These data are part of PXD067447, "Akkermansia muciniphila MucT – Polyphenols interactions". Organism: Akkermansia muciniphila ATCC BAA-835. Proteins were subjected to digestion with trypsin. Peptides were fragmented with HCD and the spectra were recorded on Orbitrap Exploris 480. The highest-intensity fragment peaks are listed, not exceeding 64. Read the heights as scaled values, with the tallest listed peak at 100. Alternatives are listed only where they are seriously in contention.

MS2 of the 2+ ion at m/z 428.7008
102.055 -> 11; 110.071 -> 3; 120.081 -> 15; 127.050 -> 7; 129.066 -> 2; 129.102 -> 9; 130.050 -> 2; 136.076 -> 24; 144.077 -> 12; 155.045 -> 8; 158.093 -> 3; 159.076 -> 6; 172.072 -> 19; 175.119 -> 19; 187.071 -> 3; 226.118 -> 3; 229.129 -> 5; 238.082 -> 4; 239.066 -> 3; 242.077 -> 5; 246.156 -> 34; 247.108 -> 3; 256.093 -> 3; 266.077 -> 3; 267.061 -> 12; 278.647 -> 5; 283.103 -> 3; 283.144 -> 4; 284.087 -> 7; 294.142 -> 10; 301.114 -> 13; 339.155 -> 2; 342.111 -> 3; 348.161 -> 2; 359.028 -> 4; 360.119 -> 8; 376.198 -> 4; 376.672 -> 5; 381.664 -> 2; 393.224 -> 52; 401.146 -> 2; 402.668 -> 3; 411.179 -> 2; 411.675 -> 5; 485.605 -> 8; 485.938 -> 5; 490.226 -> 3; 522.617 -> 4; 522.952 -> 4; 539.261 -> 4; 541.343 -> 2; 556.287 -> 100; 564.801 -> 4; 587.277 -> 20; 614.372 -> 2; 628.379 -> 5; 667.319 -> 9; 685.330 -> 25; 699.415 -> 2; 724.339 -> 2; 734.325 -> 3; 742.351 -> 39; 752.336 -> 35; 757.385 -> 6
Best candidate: NGEYFAR (secure)
PTMs: none; Chemical formula: C38H53N11O12; Calculated mass: 855.3875 Da; Error: -0.5 ppm; Explained intensity: 66%; Cleavages seen: 6 of 6; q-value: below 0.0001; Protein: FHA domain containing protein (Amuc_0726, B2UQ28); Position in protein: 21-27; Order taken from the database: none
Labelled peaks: 175.12 is y(1), 246.16 is y(2), 393.22 is y(3), 556.29 is y(4), 278.65 is y(4)++, 685.33 is y(5), 742.35 is y(6), 172.07 is b(2), 301.11 is b(3), 158.09 is y(1)-NH3, 229.13 is y(2)-NH3, 376.20 is y(3)-NH3, 539.26 is y(4)-NH3, 667.32 is y(5)-H2O, 724.34 is y(6)-H2O, 155.05 is b(2)-NH3, 283.10 is b(3)-H2O, 284.09 is b(3)-NH3, 144.08 is a(2), 159.08 is internal GE-CO, 187.07 is internal GE, 102.06 is immonium E, 120.08 is immonium F, 136.08 is immonium Y